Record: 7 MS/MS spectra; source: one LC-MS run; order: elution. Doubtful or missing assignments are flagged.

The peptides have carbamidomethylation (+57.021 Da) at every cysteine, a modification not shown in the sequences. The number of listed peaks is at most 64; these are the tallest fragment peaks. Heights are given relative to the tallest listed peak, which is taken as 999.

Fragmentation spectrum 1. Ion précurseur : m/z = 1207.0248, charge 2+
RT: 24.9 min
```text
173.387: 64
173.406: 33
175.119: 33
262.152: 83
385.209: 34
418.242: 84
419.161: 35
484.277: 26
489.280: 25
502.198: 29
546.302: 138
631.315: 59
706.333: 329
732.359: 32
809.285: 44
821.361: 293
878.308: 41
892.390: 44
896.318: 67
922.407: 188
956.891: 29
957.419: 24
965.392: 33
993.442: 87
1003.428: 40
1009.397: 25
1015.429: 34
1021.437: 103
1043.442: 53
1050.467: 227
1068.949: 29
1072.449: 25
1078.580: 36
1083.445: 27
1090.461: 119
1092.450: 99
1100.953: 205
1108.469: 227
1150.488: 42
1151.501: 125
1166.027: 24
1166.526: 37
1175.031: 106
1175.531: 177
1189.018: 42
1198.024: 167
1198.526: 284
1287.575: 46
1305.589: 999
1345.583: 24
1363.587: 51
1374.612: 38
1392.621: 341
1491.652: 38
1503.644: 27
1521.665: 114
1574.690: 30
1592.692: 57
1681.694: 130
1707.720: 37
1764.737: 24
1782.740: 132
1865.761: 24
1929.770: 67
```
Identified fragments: no ion series assigned
Candidates: no reliable match
Measured neutral mass: 2412.035 Da

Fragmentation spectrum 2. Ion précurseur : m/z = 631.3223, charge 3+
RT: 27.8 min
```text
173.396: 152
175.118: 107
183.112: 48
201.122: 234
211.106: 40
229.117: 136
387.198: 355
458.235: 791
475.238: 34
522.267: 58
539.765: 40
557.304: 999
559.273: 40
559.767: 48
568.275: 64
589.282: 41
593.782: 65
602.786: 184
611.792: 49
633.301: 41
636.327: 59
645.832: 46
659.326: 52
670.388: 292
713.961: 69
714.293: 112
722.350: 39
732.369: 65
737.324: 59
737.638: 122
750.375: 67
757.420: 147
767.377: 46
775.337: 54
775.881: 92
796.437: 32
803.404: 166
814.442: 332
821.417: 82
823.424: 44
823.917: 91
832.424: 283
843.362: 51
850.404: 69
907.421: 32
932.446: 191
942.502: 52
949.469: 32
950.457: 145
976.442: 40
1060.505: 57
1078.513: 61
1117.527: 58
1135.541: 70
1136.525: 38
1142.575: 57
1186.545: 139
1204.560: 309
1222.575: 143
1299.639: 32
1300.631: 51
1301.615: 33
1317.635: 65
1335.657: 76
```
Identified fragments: no ion series assigned
Candidates: none found
Measured neutral mass: 1890.945 Da

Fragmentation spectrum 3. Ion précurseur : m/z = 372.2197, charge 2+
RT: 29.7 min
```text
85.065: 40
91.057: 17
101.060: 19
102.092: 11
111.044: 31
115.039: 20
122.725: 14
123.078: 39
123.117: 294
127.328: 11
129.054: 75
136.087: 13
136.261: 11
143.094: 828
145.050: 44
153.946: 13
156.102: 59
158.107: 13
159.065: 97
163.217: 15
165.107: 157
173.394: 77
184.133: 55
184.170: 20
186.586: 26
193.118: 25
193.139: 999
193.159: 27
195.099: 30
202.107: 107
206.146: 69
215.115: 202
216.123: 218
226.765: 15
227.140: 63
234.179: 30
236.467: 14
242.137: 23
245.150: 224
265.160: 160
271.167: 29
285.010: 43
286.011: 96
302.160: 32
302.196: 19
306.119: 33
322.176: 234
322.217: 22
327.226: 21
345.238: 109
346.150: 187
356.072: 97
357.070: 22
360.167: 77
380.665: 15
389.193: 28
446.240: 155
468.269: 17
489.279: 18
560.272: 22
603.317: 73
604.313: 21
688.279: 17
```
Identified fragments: no ion series assigned
Candidates: no peptide assigned
Measured neutral mass: 742.425 Da

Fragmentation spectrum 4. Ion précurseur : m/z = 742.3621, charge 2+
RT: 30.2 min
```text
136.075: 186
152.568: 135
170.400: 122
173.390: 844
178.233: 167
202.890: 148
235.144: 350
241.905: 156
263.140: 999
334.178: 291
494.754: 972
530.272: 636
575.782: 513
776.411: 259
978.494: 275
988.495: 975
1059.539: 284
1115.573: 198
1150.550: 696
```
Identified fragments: no ion series assigned
Candidates: unassigned
Measured neutral mass: 1482.710 Da

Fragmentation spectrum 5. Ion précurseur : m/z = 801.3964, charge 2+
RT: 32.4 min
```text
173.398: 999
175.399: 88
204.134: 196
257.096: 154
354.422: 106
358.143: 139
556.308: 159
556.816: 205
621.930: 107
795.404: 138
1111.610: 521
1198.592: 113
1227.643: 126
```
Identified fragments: 204.134 is y2; 257.096 is b2-H2O; 358.143 is b3-H2O; 556.308 is y10++; 1111.610 is y10
Candidates:
1) [Acetyl]-TMTDPAQQEQIIGK (prob. 60%)
2) something else (prob. 40%)
Measured neutral mass: 1600.778 Da

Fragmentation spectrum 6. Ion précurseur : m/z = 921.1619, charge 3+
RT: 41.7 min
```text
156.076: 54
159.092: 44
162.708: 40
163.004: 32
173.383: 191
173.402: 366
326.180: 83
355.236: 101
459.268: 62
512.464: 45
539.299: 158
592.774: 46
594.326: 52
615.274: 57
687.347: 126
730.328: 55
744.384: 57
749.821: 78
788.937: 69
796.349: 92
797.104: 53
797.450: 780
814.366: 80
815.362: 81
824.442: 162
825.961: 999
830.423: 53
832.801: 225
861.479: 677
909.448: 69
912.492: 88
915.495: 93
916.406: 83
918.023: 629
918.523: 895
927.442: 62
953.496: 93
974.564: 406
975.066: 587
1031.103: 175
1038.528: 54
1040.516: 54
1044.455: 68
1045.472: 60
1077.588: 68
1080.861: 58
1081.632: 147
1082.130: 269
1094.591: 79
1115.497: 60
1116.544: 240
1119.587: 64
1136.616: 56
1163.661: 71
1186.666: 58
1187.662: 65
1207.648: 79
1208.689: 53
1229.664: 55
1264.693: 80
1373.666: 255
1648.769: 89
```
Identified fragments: 355.236 is int. ILAG; 788.937 is y15-NH3++; 796.349 is b7-H2O; 797.450 is y15++; 814.366 is b7; 815.362 is b7 M+1; 825.961 is y16++; 861.479 is y17++; 915.495 is prec-NH3+++; 918.023 is y18++; 918.523 is y18++ M+1; 927.442 is b8; 974.564 is y19++; 975.066 is y19++ M+1; 1031.103 is y20++; 1081.632 is y21++; 1082.130 is y21++ M+1
Candidates:
1) YADSYTLILAGPPSPFAIGNTRPLAR (prob. 90%)
Modifications: none
Chemical formula: C127H197N33O36
Cleavages seen: 7 of 25
From protein: Cysteine-rich secretory protein family protein (FEAC_13360, A0A0D8FV72)
Organism: Ferrimicrobium acidiphilum
Measured neutral mass: 2760.464 Da

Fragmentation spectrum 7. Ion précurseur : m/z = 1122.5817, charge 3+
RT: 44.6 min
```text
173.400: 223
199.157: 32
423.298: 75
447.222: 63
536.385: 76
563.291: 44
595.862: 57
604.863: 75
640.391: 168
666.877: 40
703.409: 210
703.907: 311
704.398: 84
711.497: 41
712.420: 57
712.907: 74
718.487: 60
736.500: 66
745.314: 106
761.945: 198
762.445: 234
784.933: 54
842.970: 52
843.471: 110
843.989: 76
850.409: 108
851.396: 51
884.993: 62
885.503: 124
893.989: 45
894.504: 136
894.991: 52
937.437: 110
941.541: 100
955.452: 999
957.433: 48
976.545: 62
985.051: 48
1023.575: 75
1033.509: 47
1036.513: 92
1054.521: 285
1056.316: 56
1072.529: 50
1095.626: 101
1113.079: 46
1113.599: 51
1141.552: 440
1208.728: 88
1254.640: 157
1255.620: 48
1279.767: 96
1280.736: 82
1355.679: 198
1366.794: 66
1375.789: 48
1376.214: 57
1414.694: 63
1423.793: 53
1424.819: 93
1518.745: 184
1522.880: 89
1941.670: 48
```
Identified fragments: no ion series assigned
Candidates: unknown
Measured neutral mass: 3364.723 Da

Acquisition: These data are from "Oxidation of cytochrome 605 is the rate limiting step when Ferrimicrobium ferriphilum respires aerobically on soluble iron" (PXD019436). Taxon: Ferrimicrobium acidiphilum DSM 19497. Conditions of this sample: run type: fraction series; strain: DSM 19497; material: cells; fraction: basic reverse phase fraction 05. The sample was digested using trypsin. The mass spectrometer used was Orbitrap Fusion, with HCD as the fragmentation method.